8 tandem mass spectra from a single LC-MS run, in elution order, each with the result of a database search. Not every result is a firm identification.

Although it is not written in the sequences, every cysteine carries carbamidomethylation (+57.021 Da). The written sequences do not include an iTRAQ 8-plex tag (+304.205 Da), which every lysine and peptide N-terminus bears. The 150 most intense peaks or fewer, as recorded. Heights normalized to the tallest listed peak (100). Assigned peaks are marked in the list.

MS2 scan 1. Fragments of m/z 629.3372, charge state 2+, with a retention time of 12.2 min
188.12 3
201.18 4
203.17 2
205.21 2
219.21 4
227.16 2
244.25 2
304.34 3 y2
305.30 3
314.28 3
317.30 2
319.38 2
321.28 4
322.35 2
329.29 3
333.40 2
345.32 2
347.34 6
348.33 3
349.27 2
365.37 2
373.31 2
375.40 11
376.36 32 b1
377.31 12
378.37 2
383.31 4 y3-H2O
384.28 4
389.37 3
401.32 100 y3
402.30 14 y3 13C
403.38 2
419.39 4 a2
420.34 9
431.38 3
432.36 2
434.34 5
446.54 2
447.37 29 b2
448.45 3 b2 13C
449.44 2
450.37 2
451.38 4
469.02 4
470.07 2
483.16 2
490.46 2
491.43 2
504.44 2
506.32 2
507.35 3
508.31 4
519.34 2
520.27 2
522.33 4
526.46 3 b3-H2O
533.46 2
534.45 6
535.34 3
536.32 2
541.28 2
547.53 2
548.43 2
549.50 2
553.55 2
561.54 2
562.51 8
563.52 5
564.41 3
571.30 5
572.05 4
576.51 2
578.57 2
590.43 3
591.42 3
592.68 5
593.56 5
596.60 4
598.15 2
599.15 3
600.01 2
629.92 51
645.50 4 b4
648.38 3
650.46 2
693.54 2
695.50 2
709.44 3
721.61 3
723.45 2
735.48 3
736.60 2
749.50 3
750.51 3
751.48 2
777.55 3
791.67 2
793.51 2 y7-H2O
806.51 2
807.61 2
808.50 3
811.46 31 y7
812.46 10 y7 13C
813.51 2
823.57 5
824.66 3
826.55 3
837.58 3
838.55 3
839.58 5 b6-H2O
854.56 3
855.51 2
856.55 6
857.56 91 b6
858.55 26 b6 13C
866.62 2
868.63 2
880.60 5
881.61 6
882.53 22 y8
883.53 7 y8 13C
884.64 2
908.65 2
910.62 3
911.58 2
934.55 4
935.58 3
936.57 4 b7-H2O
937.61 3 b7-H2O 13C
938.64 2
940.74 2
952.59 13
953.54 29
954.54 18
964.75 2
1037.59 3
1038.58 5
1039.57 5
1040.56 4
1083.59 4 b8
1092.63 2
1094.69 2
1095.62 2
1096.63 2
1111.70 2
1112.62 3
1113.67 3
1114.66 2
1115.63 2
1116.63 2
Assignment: AAPTPDPER
Conf.: weak
Other contenders: -
Precursor neutral mass: 1256.660 Da

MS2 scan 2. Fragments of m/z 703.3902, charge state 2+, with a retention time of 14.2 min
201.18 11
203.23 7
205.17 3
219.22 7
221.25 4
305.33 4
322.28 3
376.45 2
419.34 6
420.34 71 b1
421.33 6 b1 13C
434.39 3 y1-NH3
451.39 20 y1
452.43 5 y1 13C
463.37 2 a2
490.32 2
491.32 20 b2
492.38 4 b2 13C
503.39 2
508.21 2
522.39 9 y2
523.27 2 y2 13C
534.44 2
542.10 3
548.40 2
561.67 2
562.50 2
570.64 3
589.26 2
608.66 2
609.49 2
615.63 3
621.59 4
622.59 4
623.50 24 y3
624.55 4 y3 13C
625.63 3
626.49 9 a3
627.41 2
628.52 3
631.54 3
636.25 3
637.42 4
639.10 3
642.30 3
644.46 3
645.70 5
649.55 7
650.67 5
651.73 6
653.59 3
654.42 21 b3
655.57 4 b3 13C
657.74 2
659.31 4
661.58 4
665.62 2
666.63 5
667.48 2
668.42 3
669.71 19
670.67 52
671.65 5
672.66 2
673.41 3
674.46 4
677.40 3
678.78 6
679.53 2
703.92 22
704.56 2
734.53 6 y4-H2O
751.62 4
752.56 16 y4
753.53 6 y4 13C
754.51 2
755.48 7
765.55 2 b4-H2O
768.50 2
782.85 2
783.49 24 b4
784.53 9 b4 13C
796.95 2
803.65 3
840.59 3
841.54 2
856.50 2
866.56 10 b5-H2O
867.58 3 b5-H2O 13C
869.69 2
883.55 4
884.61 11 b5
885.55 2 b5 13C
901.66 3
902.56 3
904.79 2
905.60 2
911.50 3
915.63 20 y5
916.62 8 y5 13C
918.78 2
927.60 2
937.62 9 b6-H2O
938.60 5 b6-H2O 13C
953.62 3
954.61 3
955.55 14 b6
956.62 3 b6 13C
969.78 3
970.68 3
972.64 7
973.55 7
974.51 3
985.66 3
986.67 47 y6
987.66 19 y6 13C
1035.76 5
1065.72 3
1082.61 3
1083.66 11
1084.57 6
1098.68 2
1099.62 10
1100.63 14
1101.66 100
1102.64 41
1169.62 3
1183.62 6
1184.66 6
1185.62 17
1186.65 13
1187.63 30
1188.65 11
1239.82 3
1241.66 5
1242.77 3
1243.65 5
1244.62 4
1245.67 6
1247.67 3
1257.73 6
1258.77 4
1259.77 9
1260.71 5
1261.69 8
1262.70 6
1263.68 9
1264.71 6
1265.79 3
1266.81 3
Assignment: DAYETAK
Conf.: strong
Other contenders: -
Calculated mass: 1404.7710 Da
Matched intensity: 37%
Precursor neutral mass: 1404.766 Da

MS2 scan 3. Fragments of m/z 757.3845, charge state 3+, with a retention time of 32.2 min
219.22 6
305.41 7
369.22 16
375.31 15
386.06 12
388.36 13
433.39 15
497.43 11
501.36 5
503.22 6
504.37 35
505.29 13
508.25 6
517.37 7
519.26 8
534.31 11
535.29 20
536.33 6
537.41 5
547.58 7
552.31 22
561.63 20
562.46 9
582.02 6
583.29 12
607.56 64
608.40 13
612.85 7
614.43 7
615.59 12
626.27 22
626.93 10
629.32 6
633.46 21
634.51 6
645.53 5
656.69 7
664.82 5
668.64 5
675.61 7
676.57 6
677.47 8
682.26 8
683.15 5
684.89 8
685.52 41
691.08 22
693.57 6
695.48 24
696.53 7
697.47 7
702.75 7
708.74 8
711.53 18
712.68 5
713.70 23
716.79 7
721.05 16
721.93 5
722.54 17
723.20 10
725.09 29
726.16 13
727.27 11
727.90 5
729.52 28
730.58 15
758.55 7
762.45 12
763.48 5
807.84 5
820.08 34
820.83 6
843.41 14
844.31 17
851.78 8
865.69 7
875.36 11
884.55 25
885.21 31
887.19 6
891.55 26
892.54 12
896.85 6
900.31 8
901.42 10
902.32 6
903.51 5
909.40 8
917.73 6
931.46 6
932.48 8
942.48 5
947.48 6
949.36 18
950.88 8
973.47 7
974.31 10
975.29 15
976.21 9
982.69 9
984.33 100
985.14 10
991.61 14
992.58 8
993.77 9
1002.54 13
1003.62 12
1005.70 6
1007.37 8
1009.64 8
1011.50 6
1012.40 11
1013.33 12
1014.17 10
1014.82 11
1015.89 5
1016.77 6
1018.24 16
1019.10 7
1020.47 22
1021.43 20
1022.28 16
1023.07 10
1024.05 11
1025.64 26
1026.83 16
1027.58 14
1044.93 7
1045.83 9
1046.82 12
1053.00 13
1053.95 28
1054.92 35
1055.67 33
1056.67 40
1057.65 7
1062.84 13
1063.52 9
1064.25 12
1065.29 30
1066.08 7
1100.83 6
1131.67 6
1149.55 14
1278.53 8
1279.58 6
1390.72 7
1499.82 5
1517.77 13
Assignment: not identified
Precursor neutral mass: 2269.132 Da

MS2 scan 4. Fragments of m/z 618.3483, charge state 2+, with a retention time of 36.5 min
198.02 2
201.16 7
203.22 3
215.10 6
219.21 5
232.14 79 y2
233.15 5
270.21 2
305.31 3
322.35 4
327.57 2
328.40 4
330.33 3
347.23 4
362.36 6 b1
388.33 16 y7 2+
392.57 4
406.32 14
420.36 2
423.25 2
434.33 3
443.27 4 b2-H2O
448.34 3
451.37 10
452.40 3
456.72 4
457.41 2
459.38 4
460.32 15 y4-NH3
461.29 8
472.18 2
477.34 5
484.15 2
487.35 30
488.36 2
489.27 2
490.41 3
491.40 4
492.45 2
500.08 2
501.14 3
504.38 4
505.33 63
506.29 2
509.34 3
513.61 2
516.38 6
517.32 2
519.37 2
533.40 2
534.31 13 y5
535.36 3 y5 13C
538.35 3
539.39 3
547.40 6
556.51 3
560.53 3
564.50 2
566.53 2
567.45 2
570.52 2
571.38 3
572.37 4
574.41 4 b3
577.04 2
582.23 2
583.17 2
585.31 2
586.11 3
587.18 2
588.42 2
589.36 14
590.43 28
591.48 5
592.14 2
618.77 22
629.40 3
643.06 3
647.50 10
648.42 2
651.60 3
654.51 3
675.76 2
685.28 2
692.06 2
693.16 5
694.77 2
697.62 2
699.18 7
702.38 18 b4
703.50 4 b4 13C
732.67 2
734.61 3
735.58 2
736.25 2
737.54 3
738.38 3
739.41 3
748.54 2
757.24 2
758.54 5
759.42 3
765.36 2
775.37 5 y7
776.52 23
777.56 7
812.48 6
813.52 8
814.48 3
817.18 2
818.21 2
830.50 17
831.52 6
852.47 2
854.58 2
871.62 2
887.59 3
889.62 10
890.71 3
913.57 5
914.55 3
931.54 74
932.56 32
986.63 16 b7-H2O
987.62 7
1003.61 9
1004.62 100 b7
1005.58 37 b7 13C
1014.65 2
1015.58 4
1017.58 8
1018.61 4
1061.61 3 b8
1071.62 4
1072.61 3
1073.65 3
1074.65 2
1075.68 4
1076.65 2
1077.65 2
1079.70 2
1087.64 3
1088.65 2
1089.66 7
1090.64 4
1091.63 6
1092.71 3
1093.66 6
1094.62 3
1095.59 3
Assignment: GVLQGMNGR
Conf.: weak
Other contenders: GVQLGMNGR - very weak
The peaks leave doubt about the order of one residue pair.
Precursor neutral mass: 1234.682 Da

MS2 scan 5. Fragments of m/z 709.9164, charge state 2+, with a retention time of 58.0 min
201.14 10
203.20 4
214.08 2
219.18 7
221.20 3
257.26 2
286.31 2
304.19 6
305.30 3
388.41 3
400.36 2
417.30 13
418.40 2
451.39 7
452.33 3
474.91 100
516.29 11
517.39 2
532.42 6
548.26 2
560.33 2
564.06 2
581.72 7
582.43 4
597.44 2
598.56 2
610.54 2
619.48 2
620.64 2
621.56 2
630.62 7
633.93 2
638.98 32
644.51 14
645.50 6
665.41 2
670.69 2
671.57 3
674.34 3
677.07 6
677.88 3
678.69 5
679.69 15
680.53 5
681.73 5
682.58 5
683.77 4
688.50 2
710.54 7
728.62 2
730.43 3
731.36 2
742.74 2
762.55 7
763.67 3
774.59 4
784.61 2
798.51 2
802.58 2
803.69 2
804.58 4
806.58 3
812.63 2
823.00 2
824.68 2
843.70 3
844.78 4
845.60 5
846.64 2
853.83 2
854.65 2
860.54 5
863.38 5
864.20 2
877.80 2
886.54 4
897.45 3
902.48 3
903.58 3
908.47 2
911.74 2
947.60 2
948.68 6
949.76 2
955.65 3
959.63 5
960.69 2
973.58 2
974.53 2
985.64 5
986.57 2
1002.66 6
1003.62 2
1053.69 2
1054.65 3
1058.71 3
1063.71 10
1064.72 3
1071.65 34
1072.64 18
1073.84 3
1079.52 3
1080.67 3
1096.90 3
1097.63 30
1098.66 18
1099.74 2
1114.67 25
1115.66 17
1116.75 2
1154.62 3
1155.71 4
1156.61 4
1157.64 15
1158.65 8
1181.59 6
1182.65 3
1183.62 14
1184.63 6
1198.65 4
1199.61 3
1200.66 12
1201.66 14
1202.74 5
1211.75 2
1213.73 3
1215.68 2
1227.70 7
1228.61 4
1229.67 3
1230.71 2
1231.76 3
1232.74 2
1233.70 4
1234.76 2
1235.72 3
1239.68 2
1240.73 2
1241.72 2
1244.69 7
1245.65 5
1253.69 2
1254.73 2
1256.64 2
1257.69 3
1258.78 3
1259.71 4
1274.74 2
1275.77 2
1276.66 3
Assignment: not identified
Precursor neutral mass: 1417.818 Da

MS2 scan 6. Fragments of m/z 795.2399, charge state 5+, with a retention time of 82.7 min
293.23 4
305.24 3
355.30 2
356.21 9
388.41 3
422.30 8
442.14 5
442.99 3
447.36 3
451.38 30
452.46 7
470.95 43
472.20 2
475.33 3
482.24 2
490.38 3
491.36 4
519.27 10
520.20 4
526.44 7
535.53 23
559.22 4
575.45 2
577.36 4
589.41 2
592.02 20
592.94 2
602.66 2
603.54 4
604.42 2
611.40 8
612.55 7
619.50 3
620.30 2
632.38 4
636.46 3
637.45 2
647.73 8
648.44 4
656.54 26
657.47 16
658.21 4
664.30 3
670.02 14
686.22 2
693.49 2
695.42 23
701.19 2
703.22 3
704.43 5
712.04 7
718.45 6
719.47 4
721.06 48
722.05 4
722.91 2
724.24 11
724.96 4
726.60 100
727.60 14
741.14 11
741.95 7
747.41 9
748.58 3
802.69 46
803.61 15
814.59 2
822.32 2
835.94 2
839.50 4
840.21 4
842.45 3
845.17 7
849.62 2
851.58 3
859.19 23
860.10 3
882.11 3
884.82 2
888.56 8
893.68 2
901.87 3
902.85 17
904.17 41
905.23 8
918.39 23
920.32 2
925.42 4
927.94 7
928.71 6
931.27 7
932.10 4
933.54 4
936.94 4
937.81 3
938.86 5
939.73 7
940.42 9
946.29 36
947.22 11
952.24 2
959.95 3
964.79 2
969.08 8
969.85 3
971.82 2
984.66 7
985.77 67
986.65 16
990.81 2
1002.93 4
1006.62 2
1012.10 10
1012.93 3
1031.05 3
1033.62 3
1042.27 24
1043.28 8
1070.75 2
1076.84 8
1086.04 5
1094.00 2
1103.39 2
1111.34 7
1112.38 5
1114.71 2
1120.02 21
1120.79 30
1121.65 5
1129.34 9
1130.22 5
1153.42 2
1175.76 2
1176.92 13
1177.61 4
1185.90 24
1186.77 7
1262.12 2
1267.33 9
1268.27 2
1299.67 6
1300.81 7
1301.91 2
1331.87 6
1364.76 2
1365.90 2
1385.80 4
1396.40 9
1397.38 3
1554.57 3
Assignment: no reliable match
Precursor neutral mass: 3971.163 Da

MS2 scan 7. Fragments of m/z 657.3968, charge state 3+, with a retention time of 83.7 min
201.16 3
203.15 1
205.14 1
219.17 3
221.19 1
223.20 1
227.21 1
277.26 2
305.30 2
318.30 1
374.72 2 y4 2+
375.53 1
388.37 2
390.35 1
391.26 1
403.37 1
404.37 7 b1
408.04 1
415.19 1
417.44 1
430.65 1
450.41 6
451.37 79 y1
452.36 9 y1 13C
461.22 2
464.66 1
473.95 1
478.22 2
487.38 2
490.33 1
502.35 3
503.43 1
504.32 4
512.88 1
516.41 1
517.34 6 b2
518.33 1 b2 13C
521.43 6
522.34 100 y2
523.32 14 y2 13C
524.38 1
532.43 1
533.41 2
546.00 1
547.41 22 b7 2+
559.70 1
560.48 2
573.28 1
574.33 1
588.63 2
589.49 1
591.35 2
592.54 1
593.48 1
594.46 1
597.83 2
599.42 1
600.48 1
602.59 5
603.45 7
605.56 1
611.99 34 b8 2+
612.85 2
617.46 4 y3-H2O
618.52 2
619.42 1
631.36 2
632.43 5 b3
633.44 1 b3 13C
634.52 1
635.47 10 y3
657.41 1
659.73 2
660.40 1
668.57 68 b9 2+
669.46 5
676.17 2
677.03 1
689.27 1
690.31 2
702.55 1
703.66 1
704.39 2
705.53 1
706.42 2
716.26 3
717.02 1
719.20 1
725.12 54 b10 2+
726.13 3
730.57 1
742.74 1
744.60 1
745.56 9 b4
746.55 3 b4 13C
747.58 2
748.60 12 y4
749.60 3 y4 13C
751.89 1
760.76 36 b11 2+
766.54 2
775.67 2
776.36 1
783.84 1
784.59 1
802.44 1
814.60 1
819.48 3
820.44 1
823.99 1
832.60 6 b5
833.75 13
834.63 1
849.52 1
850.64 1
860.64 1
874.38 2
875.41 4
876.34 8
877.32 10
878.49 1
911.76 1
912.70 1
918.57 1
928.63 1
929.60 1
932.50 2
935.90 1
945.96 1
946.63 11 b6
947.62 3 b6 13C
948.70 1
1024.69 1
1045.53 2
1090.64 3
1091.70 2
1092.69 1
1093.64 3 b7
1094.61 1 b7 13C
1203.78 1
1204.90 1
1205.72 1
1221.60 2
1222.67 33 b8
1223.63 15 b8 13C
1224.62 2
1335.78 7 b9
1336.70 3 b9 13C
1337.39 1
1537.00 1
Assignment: VLDLSNFEILAK
Conf.: very strong
Other contenders: -
Calculated mass: 1969.1709 Da
Matched intensity: 74%
Precursor neutral mass: 1969.169 Da

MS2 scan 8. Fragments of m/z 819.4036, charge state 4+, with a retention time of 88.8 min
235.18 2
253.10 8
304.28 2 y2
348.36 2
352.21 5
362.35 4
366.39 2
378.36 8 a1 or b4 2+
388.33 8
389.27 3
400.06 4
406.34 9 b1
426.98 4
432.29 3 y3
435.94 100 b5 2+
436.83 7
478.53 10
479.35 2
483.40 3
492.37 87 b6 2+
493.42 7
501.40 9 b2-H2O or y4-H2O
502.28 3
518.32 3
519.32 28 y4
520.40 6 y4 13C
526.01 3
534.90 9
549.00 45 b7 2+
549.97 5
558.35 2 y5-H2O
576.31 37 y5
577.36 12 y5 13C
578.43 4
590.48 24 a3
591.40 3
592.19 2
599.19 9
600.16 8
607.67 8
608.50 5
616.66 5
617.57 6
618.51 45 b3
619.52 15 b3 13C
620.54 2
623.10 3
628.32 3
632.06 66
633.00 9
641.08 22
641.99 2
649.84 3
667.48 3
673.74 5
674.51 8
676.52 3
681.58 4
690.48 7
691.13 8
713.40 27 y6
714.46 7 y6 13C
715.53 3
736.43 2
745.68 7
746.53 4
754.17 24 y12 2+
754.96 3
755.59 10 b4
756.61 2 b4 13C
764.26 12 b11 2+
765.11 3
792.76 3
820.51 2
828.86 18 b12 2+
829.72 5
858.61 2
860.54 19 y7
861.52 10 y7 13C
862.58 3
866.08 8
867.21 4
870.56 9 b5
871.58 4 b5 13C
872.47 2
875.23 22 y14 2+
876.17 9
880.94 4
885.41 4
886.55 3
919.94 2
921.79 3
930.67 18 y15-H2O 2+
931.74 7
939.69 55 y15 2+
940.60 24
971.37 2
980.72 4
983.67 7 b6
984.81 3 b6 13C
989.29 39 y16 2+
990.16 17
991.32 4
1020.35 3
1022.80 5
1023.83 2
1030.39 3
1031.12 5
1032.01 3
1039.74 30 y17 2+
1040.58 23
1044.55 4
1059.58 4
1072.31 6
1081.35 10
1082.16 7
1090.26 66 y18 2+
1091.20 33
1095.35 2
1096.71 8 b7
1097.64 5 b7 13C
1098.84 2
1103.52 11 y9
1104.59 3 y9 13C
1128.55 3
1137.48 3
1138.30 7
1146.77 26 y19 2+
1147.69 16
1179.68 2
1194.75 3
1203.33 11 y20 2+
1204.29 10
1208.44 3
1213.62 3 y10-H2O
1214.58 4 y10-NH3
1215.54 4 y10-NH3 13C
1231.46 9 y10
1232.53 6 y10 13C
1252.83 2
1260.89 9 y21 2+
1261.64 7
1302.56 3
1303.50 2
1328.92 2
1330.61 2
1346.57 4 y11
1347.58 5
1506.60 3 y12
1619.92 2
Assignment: TIVHDLLTTVEELCDQNEFHGSQER
Conf.: very strong
Other contenders: -
Calculated mass: 3273.5879 Da
Matched intensity: 60%
Precursor neutral mass: 3273.585 Da

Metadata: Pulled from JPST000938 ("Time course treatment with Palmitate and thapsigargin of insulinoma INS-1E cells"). Sample origin: Rattus rattus. Experimental condition: material: INS-1E insulinoma cells; strain: INS-1E. The peptides result from digestion with trypsin. Instrument: LTQ Orbitrap Velos; fragmentation: CID. Expect fragment mass errors of up to 0.5 m/z.